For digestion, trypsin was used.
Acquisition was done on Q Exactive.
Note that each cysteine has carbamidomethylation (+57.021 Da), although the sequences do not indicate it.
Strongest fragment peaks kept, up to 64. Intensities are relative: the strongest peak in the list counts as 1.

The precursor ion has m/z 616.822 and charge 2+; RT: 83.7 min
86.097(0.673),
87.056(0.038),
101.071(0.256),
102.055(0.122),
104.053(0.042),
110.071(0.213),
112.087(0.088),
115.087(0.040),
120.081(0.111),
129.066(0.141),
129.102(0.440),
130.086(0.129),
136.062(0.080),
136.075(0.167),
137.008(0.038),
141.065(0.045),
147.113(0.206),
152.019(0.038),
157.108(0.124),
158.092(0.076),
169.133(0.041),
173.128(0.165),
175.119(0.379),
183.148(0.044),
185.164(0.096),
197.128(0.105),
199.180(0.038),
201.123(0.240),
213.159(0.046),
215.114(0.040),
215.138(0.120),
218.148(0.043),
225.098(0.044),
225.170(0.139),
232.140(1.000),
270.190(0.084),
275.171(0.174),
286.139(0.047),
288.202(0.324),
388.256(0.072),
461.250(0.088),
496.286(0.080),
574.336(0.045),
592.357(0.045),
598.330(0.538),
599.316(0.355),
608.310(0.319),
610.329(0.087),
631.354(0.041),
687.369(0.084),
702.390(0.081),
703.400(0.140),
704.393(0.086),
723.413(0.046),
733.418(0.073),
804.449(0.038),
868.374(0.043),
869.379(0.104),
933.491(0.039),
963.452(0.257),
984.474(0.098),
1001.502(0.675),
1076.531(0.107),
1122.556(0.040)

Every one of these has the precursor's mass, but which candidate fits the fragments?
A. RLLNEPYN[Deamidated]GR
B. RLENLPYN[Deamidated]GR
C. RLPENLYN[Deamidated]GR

RLPENLYN[Deamidated]GR, listed as C. Matched b and y ions by option: 7 for A, 7 for B and 9 for C.

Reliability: 0.99
Fragment matches: {"86.10": "imm L/I", "87.06": "imm N", "102.06": "imm E", "112.09": "imm R-NH3", "136.08": "imm Y", "157.11": "y1-H2O", "158.09": "y1-NH3", "175.12": "y1", "215.11": "y2-NH3", "232.14": "y2", "270.19": "b2", "496.29": "b4", "608.31": "p-NH3(2+)", "610.33": "b5", "723.41": "b6", "963.45": "y8", "984.47": "b8-NH3", "1001.50": "b8", "1076.53": "y9"}